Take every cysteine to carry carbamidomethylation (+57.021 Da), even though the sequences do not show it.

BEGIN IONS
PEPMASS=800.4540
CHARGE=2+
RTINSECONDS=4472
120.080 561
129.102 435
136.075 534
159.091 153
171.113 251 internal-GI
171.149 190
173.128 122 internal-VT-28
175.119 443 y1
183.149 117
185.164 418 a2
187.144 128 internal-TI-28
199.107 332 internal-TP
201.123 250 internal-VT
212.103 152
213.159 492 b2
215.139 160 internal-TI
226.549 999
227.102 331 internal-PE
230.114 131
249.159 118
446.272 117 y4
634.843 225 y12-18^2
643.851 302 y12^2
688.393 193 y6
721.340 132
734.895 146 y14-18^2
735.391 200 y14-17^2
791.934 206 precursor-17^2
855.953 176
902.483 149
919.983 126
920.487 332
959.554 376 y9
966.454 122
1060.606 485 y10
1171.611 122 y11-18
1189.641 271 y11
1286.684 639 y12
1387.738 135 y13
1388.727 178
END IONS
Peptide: IVTPETGTILEGITR
Estimated confidence: 99%
PTMs: none
Share of listed intensity explained: 58%
Order not fixed by the main ion series: I1-V2, G7-I9, L10-E11, G12-T14

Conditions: Conditions of this sample: material: tomb wall material. The proteins had been digested by trypsin. These spectra were measured on Orbitrap Exploris 480.